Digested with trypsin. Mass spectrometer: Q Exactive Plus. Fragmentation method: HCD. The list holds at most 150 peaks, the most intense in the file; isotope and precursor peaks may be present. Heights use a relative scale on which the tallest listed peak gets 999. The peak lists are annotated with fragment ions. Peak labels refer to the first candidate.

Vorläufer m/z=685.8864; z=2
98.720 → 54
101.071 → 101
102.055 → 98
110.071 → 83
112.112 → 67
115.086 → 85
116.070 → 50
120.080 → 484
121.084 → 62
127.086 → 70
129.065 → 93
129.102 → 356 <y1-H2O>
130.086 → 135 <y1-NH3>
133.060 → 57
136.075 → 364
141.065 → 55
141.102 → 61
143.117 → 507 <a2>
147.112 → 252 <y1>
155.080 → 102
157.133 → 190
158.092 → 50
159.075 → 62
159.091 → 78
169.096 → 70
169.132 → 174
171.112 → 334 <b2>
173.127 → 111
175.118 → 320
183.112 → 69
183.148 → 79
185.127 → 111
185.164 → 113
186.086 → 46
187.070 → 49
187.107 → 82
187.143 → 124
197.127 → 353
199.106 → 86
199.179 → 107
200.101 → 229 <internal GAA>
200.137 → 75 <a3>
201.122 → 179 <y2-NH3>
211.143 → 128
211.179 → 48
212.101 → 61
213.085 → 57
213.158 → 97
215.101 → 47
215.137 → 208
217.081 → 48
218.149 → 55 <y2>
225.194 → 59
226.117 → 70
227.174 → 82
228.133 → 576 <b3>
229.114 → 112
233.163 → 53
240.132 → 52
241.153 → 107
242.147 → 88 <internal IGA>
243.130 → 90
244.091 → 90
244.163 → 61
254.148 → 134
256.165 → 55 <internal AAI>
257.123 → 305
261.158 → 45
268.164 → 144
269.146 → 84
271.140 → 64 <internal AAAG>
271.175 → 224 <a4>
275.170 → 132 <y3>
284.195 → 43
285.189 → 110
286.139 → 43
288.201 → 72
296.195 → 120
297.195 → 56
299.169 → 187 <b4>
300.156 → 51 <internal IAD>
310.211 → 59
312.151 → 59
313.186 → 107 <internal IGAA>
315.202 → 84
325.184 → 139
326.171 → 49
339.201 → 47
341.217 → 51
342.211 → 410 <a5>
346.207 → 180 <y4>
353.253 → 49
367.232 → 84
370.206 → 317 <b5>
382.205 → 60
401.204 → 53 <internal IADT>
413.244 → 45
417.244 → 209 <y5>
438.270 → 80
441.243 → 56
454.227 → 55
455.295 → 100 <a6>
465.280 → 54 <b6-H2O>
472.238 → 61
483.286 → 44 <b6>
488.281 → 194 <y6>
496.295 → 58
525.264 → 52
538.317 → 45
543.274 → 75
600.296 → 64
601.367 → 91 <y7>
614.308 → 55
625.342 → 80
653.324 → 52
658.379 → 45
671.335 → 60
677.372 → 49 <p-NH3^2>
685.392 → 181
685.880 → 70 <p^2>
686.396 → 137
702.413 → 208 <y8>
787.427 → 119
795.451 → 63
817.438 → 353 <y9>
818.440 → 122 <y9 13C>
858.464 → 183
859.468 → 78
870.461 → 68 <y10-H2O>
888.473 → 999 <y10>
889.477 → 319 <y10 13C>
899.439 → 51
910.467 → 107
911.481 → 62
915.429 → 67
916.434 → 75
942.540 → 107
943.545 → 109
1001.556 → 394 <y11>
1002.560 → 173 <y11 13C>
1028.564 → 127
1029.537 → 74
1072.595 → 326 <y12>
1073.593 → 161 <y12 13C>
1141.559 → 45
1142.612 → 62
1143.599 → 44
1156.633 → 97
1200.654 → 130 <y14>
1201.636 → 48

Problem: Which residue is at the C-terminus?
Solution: That is lysine (K).

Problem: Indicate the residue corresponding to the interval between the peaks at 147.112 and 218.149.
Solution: The peaks are 71.037 apart, matching alanine (A) with residue mass 71.037.

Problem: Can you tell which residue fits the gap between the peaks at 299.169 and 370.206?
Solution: Subtraction gives 71.037, which matches the residue mass of alanine (A) (71.037).

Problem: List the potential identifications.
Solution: GIGAAIADTLAAAGAK
Probability correct: 99%

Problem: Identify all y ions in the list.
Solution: y1, y2, y3, y4, y5, y6, y7, y8, y9, y10, y11, y12 and y14.